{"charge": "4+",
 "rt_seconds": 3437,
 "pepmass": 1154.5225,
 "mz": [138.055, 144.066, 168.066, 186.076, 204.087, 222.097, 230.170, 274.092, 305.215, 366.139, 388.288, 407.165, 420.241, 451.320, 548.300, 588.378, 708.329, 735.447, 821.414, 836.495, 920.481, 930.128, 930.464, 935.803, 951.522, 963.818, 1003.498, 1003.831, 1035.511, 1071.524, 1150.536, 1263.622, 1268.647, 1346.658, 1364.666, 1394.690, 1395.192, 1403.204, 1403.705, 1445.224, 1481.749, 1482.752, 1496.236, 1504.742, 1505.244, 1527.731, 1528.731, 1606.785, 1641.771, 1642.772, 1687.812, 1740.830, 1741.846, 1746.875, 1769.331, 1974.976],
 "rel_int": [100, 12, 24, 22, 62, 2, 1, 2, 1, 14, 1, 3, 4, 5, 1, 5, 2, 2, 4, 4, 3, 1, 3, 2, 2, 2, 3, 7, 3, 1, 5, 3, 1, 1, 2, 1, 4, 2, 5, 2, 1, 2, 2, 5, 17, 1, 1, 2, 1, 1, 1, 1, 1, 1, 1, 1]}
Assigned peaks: 451.32 is y(1) +K[+304.2071], 588.38 is y(2) +H, 735.45 is y(3) +F, 836.50 is y(4) +T, 951.52 is y(5) +D, 420.24 is b(1) +[+304.2071]-D, 548.30 is b(2) +Q, 708.33 is b(3) +C[+57.0215], 821.41 is b(4) +I, 920.48 is b(5) +V, 1035.51 is b(6) +D, 1150.54 is b(7) +D, 1263.62 is b(8) +I, 1364.67 is b(9) +T, 1527.73 is b(10) +Y, 1641.77 is b(11) +N, 1740.83 is b(12) +V, 1346.66 is b(9)-18, 138.06 is oxonium HexNAc fragment, 144.07 is oxonium HexNAc fragment, 168.07 is oxonium HexNAc-2H2O, 186.08 is oxonium HexNAc-H2O, 204.09 is oxonium HexNAc, 366.14 is oxonium HexHexNAc, 935.80 is Y0^3, 1003.50 is Y1^3, 1403.20 is Y0^2, 1504.74 is Y1^2, 305.22 is intact tag, 1003.83 is Y1^3 iso1, 1403.71 is Y0^2 iso1, 1505.24 is Y1^2 iso1, 1528.73 is b(10) iso1, 1642.77 is b(11) iso1, 1741.85 is b(12) iso1
Likeliest peptide: [+304.2071]-DQC[+57.0215]IVDDITYNVNDTFHK[+304.2071] with an N-glycan of about 1810 Da, composition not settled (fairly confident)
Precursor neutral mass: 4614.061 Da

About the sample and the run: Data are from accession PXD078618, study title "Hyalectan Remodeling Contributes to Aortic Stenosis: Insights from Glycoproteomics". The analysed material came from Homo sapiens. Guanidine HCl extracts of valve leaflets; reduction, alkylation, trypsin/LysC digestion, C18 cleanup, TMTpro 16plex labelling, HILIC-Z glycopeptide enrichment into 16 fractions; nanoLC C18 on Orbitrap Ascend with HCD-alt-EThcD. Sample conditions: material: aortic valve leaflet; extract: guanidine HCl extract, glycopeptide enriched (HILIC-Z); multiplexed groups: control valve, noncalcified and calcified regions of diseased valve, pooled reference. Cleavage enzyme: trypsin. How were the spectra acquired? On Orbitrap Ascend, using HCD.